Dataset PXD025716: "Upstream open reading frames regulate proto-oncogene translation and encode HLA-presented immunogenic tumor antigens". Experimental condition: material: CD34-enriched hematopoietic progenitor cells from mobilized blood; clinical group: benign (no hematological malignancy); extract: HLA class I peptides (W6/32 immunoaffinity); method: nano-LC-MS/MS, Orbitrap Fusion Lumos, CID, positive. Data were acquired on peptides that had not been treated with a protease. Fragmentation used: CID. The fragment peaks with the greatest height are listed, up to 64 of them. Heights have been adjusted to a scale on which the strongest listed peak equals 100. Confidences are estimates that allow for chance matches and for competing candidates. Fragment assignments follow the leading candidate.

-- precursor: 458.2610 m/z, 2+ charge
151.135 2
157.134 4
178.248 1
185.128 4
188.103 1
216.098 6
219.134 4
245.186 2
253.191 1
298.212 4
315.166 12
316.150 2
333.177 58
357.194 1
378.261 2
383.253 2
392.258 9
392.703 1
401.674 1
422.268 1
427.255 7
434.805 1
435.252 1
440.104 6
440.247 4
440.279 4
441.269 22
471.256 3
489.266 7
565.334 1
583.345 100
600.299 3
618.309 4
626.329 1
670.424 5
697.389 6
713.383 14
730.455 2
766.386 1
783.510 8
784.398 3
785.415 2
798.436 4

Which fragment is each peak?
583.345	b6
333.177	y3
713.383	y7-H2O
315.166	y3-H2O
427.255	b4
489.266	y5
697.389	b7
216.098	int NT
798.436	b8
219.134	y2
618.309	y6
157.134	a2
185.128	b2
298.212	b3
600.299	y6-H2O
471.256	y5-H2O
316.150	y3-NH3
188.103	int NT-CO
565.334	b6-H2O

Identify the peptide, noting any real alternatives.
1. ALLEGVNTV 99%

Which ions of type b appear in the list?
b2, b3, b4, b6, b7 and b8.

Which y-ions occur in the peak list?
y2, y3, y5 and y6.

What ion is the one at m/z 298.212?
m/z 298.212 is due to b3, that is, the first 3 residues (ALL), charge 1+.